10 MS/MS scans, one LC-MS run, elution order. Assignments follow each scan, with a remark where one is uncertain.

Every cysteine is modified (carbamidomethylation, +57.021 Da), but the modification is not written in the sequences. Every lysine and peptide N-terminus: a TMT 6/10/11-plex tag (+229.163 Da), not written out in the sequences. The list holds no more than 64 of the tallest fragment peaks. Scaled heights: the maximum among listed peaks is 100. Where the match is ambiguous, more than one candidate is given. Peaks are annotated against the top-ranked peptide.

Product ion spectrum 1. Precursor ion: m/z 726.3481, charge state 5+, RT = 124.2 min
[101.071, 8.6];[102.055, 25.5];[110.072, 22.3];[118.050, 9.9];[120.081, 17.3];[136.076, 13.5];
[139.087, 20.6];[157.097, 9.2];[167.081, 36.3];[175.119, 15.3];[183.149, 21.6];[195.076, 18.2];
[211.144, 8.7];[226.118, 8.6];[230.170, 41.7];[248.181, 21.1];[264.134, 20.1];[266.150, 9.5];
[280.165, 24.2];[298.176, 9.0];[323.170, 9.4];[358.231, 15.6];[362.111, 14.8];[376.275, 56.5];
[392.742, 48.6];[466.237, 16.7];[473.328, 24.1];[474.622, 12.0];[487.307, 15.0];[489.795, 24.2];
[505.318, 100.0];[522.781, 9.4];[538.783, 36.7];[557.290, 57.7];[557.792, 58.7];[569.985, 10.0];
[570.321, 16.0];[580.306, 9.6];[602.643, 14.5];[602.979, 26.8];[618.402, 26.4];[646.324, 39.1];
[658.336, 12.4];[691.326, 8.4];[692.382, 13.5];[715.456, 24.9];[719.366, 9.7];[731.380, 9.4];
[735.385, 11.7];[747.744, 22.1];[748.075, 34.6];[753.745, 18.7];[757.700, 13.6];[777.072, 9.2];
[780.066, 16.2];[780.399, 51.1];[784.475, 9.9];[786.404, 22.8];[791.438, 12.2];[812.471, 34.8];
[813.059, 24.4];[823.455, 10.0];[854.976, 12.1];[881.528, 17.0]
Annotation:
E immonium	102.06
whole tag	230.17
internal-PSL-H2O	280.17
internal-PSL	298.18
y4^2+	358.23
internal-PS[Phospho]P	362.11
y1	376.28
y5-H3PO4^2+	392.74
b6^2+	466.24
y2-H2O	487.31
y7-H3PO4^2+	489.80
y2	505.32
b7^2+	522.78
y7^2+	538.78
b8-H3PO4^2+	557.29
b8-H3PO4^2+ isotope	557.79
y3	618.40
b4	646.32
y4	715.46
y5-H3PO4	784.48
y6-H3PO4	881.53
Ranked matches:
  DVSDERLS[Phospho]PAKSPSLS[Phospho]PS[Phospho]PPS[Phospho]PIEK (30%)
  DVSDERLS[Phospho]PAKS[Phospho]PSLSPS[Phospho]PPS[Phospho]PIEK (20%)
  DVSDERLS[Phospho]PAKS[Phospho]PSLS[Phospho]PSPPS[Phospho]PIEK (20%)
  DVSDERLS[Phospho]PAKSPS[Phospho]LSPS[Phospho]PPS[Phospho]PIEK (5%)
Positional isomers that this scan does not fully resolve.

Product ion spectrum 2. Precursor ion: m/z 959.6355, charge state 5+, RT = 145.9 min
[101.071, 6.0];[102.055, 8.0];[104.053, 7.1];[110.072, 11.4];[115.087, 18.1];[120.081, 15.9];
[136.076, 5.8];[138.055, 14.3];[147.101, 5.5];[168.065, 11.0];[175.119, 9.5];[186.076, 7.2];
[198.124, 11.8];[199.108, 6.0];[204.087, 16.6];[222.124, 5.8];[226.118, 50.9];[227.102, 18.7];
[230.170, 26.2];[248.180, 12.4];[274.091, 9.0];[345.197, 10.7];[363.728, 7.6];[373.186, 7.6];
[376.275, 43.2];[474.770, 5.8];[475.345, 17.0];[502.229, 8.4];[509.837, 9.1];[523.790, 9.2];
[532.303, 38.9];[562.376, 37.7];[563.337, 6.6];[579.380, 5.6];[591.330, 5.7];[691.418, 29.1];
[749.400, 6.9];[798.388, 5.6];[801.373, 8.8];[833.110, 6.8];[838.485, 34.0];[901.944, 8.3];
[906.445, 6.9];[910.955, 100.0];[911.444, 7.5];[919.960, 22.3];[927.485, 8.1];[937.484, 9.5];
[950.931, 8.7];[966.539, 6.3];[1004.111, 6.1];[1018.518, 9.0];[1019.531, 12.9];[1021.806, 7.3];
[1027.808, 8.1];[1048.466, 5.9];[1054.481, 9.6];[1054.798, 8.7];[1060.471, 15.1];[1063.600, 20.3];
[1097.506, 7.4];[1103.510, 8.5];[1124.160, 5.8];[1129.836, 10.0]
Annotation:
Q immonium	101.07
E immonium	102.06
M immonium	104.05
F immonium	120.08
whole tag	230.17
b1	345.20
internal-PQF	373.19
y1	376.28
y6-H2O^2+	474.77
y2	475.35
internal-PQFE	502.23
y7-NH3^2+	523.79
y7^2+	532.30
y3	562.38
b7-H3PO4^2+	563.34
y4	691.42
b10-H3PO4^2+	749.40
b10^2+	798.39
y11^2+	801.37
y5	838.49
y14-H3PO4^2+	911.44
y6	966.54
y7	1063.60
Ranked matches:
  DLKGPSS[Phospho]QEDESGGLEDS[Phospho]PDRGACST[Phospho]PEMPQFESVK (20%)
  DLKGPS[Phospho]SQEDESGGLEDS[Phospho]PDRGACST[Phospho]PEMPQFESVK (15%)
  DLKGPSS[Phospho]QEDESGGLEDS[Phospho]PDRGACS[Phospho]TPEMPQFESVK (5%)
  DLKGPSS[Phospho]QEDES[Phospho]GGLEDS[Phospho]PDRGACSTPEMPQFESVK (5%)
Positional isomers that this scan does not fully resolve.

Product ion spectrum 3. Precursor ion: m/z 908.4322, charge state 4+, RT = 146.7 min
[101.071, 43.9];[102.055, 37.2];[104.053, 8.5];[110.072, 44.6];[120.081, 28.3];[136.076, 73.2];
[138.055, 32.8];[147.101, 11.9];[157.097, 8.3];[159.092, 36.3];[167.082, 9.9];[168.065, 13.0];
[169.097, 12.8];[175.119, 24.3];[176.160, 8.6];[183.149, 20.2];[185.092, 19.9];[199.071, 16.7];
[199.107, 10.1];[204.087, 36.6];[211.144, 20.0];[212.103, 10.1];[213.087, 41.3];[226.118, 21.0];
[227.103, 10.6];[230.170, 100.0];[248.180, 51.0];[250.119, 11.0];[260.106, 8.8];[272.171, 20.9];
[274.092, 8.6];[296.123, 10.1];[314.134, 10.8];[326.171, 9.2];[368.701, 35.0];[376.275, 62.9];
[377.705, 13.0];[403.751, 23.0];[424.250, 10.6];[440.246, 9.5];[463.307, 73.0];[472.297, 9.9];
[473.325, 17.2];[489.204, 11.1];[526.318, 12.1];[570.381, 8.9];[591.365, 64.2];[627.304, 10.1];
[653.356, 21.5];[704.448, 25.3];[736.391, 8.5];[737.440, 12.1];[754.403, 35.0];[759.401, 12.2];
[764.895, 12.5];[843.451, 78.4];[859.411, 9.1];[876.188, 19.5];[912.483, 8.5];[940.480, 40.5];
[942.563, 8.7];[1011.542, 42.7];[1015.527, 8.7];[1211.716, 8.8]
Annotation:
Q immonium	101.07
E immonium	102.06
M immonium	104.05
H immonium	110.07
W immonium	159.09
whole tag	230.17
internal-PDT-H2O	296.12
internal-PDT	314.13
internal-PEV	326.17
b5-H2O^2+	368.70
y1	376.28
b5^2+	377.71
b2	424.25
y2	463.31
y3	591.37
b9^2+	627.30
b4	653.36
y4	704.45
b5-H2O	736.39
b5	754.40
a6	912.48
b6	940.48
y9-H3PO4	1211.72
Ranked matches:
  GHTQTWPDTSS[Phospho]PEVMQTQVES[Phospho]PLLQSK at M+1 (50%)
  GHTQTWPDTS[Phospho]SPEVMQTQVES[Phospho]PLLQSK at M+1 (10%)
  GHTQTWPDTS[Phospho]S[Phospho]PEVMQTQVESPLLQSK at M+1 (10%)
Positional isomers that this scan does not fully resolve.

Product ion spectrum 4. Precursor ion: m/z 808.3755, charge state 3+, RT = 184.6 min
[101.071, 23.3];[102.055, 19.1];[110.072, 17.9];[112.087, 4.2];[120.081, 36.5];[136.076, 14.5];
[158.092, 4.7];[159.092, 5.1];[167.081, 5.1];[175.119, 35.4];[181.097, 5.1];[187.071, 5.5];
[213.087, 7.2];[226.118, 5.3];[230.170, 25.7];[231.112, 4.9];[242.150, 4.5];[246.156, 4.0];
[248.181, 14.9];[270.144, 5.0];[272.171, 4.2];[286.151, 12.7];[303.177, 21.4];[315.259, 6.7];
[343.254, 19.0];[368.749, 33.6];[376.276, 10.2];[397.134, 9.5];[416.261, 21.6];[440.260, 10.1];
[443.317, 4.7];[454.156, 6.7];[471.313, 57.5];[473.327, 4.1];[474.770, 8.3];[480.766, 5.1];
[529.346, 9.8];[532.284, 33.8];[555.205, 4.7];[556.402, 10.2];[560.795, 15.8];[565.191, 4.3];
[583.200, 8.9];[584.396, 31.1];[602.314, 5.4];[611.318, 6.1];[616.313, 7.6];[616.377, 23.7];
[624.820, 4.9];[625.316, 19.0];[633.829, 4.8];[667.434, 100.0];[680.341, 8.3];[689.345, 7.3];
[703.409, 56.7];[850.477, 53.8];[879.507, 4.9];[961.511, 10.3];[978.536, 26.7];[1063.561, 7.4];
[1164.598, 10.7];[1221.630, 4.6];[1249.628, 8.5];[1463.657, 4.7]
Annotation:
Q immonium	101.07
E immonium	102.06
R-NH3 immonium	112.09
F immonium	120.08
y1-NH3	158.09
y1	175.12
internal-GE	187.07
internal-PD	213.09
whole tag	230.17
internal-QI	242.15
y2-NH3	286.15
y2	303.18
a1	315.26
b1	343.25
y3	416.26
a2	443.32
b2	471.31
y8-H2O^2+	480.77
y4	529.35
a3	556.40
b3	584.40
y5	616.38
b4-H3PO4	667.43
y6	703.41
y7	850.48
b6-H3PO4	879.51
y8-NH3	961.51
y8	978.54
y10	1164.60
Ranked matches:
  LQIT[Phospho]PDS[Phospho]N[Deamidated]GEQFSSLIQR (85%)
Formula: C95[13C]4H162N25[15N]O40P2; Intensity explained: 67%; Protein: E3 ubiquitin-protein ligase NEDD4-like (Nedd4l, Q8CFI0)

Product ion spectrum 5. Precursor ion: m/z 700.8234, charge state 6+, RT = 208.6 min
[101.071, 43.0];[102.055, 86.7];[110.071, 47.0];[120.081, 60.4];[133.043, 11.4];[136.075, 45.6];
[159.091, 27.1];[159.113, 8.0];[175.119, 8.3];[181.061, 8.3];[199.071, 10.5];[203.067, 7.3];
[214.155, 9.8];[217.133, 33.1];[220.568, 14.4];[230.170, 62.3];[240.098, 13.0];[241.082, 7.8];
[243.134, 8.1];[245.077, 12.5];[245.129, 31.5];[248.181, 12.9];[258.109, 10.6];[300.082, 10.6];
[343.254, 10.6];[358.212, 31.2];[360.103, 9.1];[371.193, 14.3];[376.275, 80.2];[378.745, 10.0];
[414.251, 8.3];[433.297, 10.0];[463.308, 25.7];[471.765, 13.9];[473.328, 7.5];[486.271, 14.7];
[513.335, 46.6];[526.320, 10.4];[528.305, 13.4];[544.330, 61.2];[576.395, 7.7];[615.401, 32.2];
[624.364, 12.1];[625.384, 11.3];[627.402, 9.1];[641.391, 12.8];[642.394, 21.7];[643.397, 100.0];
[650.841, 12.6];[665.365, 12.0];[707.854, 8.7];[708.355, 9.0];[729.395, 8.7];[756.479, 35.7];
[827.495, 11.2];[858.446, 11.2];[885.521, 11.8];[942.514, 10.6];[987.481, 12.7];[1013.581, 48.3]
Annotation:
Q immonium	101.07
E immonium	102.06
H immonium	110.07
F immonium	120.08
C(cam) immonium	133.04
internal-DS	203.07
internal-PF-CO	217.13
whole tag	230.17
internal-EQ-H2O	240.10
internal-LE	243.13
internal-ED	245.08
internal-PF	245.13
internal-EQ	258.11
b1	343.25
internal-IPF	358.21
internal-DED	360.10
internal-LEQ	371.19
y1	376.28
y5^2+	414.25
y6^2+	471.77
internal-QIPF	486.27
y2	513.34
b4-H2O	526.32
y7^2+	528.31
b4	544.33
a5	615.40
y3-NH3	624.36
b5-H2O	625.38
y3	641.39
b5	643.40
y10^2+	707.85
y10^2+ isotope	708.36
b6	756.48
y5	827.50
b7	885.52
y6	942.51
b8	1013.58
Ranked matches:
  LGGSVLEQIPFLQN[Deamidated]CEDEDS[Phospho]DEDDELDSVQHK (45%)
  LGGSVLEQIPFLQNCEDEDS[Phospho]DEDDELDSVQHK at M+1 (35%)
  LGGSVLEQIPFLQ[Deamidated]NCEDEDS[Phospho]DEDDELDSVQHK (10%)
A deamidated peptide is hard to tell from a heavier isotope of the unmodified one.
Protein: Striatin-4 (Strn4, P58404)

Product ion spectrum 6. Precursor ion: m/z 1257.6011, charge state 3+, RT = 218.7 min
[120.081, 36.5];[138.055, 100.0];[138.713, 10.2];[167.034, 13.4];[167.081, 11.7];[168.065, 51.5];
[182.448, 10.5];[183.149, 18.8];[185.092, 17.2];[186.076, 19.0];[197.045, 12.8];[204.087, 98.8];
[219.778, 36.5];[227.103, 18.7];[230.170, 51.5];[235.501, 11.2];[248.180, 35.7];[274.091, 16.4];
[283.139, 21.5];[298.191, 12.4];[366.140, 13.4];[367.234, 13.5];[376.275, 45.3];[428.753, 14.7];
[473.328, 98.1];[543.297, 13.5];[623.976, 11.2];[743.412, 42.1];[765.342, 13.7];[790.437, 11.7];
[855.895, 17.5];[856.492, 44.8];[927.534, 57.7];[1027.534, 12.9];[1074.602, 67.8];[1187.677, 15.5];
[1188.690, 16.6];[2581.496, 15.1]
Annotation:
F immonium	120.08
whole tag	230.17
internal-PGQ	283.14
y1	376.28
y2	473.33
b3	543.30
b5	743.41
b6	856.49
b7	927.53
b8	1074.60
b9	1187.68
b9 isotope	1188.69
Ranked matches:
  TPDSLIAFIPGQPS[Phospho]PIPEVSEES[Phospho]EEEEPK at M+1 (45%)
  TPDSLIAFIPGQPS[Phospho]PIPEVS[Phospho]EESEEEEPK at M+1 (25%)
  TPDSLIAFIPGQPSPIPEVS[Phospho]EES[Phospho]EEEEPK at M+1 (15%)
Positional isomers that this scan does not fully resolve.
Protein: 480-kDa ankyrinG (Ank3, W6PPR4)

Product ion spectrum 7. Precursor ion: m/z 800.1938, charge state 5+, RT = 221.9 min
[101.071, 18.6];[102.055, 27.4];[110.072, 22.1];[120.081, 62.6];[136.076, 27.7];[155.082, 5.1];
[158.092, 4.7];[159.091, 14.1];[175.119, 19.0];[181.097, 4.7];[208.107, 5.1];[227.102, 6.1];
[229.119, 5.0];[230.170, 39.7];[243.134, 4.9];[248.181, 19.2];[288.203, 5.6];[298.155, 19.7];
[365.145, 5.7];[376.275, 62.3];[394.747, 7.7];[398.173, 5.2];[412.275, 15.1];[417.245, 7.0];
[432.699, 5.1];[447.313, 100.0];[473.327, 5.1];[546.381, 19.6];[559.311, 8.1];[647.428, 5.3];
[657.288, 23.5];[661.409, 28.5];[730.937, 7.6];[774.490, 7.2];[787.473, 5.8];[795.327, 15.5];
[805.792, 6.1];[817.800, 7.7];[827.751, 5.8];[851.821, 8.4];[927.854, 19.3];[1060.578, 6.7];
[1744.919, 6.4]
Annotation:
E immonium	102.06
F immonium	120.08
internal-PE	227.10
internal-DL	229.12
whole tag	230.17
internal-EL	243.13
y1	376.28
b2-H3PO4	412.28
y2	447.31
y3	546.38
b3-H3PO4	559.31
b3	657.29
y4	661.41
y9^2+	730.94
y5	774.49
y10^2+	787.47
y15^3+	817.80
Ranked matches:
  S[Phospho]LM[Oxidation]S[Phospho]S[Phospho]PEDLTKDFEELKAEEIDVAK (65%)
  S[Phospho]LM[Oxidation]SS[Phospho]PEDLT[Phospho]KDFEELKAEEIDVAK (20%)
Positional isomers that this scan does not fully resolve.
Protein: Microtubule-associated protein 1B (Map1b, P14873)

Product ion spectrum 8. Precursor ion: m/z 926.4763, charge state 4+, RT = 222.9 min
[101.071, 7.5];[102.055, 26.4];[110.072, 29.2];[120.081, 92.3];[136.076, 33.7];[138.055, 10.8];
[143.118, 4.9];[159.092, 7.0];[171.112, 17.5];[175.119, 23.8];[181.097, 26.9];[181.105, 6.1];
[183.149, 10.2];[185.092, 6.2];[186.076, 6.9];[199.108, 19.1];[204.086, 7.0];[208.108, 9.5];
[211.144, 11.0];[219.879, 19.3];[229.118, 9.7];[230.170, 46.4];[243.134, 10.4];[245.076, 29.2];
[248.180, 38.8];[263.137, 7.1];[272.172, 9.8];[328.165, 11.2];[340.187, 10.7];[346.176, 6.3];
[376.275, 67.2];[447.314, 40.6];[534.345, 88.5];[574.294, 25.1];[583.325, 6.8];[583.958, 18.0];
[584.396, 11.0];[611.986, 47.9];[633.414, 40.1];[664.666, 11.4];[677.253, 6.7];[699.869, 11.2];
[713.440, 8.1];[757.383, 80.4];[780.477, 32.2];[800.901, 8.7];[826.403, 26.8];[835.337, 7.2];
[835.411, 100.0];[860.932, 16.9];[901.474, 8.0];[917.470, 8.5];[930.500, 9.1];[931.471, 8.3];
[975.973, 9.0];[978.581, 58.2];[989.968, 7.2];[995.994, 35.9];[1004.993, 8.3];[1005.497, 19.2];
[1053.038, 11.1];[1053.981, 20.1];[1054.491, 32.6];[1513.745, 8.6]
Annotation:
E immonium	102.06
F immonium	120.08
internal-PT-CO	171.11
internal-PT-H2O	181.10
internal-PI-CO	183.15
internal-PT	199.11
internal-PI	211.14
internal-ID	229.12
whole tag	230.17
internal-IE	243.13
internal-DE	245.08
internal-FPT-H2O	328.17
internal-PIE	340.19
internal-FPT	346.18
y1	376.28
y2	447.31
y3	534.35
y4	633.41
b8^2+	699.87
b9^2+	757.38
y5	780.48
b10^2+	800.90
b11-H3PO4^2+	835.41
y7	978.58
b14-H3PO4^2+	1004.99
b14-H3PO4^2+ isotope	1005.50
b14^2+	1053.98
b14^2+ isotope	1054.49
b9	1513.75
Ranked matches:
  MKESETFSDSS[Phospho]PIEIIDEFPTFVSAK at M+1 (85%)
Formula: C155[13C]12H261N31[15N]3O55PS; Intensity explained: 65%; Protein: Reticulon-4 (Rtn4, Q99P72)

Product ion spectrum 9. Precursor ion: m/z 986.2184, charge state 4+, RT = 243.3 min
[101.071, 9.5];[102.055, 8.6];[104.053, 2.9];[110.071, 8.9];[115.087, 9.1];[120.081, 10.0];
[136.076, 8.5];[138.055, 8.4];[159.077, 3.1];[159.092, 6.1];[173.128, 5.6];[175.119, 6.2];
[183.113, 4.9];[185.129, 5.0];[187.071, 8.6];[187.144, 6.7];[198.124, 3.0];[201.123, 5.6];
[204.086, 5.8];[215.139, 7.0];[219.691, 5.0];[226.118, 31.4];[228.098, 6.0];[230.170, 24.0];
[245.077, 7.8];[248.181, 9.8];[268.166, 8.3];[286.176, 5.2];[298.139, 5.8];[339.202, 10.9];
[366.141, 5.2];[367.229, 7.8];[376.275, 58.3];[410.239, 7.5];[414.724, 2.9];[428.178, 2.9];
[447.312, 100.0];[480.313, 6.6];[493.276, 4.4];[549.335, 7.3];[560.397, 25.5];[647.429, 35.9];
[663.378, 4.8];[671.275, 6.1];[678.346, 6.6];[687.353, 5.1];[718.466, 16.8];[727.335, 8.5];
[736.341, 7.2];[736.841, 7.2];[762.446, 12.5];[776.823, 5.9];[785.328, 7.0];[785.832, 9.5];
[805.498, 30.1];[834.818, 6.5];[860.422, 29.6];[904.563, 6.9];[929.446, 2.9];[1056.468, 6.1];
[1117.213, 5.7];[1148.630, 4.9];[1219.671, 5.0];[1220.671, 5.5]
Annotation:
Q immonium	101.07
E immonium	102.06
M immonium	104.05
H immonium	110.07
internal-TG	159.08
internal-SI-CO	173.13
internal-SI-H2O	183.11
internal-LA	185.13
internal-AD	187.07
internal-TL-CO	187.14
internal-PQ-CO	198.12
internal-SI	201.12
internal-TL	215.14
internal-PQ	226.12
whole tag	230.17
internal-DE	245.08
internal-LAT-H2O	268.17
internal-LAT	286.18
internal-PQL	339.20
b1	367.23
y1	376.28
internal-PQLA	410.24
internal-DSPQ	428.18
y2	447.31
b2	480.31
b3-H3PO4	549.34
y3	560.40
y4	647.43
b4-H3PO4	663.38
b10-H3PO4^2+	671.28
y5	718.47
b5-H3PO4	762.45
b12-H3PO4^2+	785.33
b12-H3PO4^2+ isotope	785.83
y6	805.50
b5	860.42
y7	904.56
b6-H3PO4	929.45
y9	1148.63
y10	1219.67
y10 isotope	1220.67
Ranked matches:
  HLS[Phospho]NVS[Phospho]S[Phospho]TGSIDMVDSPQLATLADEVSASLAK (25%)
  HLS[Phospho]NVS[Phospho]STGS[Phospho]IDMVDSPQLATLADEVSASLAK (20%)
  HLS[Phospho]NVSS[Phospho]TGS[Phospho]IDMVDSPQLATLADEVSASLAK (15%)
  HLS[Phospho]NVS[Phospho]ST[Phospho]GSIDMVDSPQLATLADEVSASLAK (10%)
Positional isomers that this scan does not fully resolve.

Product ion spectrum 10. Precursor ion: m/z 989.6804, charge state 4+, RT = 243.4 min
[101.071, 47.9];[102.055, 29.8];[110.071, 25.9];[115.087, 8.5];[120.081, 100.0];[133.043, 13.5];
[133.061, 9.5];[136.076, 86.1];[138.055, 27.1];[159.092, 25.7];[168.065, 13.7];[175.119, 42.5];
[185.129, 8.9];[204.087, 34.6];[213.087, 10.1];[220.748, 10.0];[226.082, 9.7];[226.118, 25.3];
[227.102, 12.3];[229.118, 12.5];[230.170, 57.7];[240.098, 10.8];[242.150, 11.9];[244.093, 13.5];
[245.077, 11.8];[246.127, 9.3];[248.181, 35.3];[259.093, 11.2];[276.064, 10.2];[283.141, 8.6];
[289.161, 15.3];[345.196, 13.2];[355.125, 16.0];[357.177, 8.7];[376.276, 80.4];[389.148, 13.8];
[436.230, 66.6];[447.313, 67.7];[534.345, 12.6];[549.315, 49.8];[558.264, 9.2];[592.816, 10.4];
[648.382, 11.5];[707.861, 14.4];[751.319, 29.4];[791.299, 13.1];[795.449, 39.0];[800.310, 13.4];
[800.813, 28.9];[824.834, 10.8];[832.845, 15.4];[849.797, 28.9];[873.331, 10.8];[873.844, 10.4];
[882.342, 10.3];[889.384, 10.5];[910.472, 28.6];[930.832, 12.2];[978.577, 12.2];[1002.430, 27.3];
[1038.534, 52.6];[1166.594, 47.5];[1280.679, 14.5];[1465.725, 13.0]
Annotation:
Q immonium	101.07
E immonium	102.06
F immonium	120.08
C(cam) immonium	133.04
Y immonium	136.08
y1	175.12
whole tag	230.17
y2	289.16
b1	345.20
internal-LQD	357.18
internal-DCL	389.15
y3	436.23
y4	549.32
y5	648.38
y6	795.45
b12-H3PO4^2+	800.31
b12-H3PO4^2+ isotope	800.81
y7	910.47
b13^2+	930.83
y8	1038.53
y9	1166.59
Ranked matches:
  DSSRDS[Phospho]S[Phospho]QSENDYLQDCLDAIQQDFVIFNR at M+1 (10%)
  DSSRDSS[Phospho]QS[Phospho]ENDYLQDCLDAIQQDFVIFNR at M+1 (10%)
  DSSRDS[Phospho]SQS[Phospho]ENDYLQDCLDAIQQDFVIFNR at M+1 (10%)
  DSS[Phospho]RDSS[Phospho]QSENDYLQDCLDAIQQDFVIFNR at M+1 (10%)
Positional isomers that this scan does not fully resolve.

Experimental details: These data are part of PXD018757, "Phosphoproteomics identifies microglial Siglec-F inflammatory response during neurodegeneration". The biological source of the sample is Mus musculus. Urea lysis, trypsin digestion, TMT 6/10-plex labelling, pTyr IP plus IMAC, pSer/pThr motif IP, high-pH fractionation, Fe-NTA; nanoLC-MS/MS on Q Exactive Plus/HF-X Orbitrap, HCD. The protein sample was treated with trypsin for digestion. Peptide fragmentation: HCD.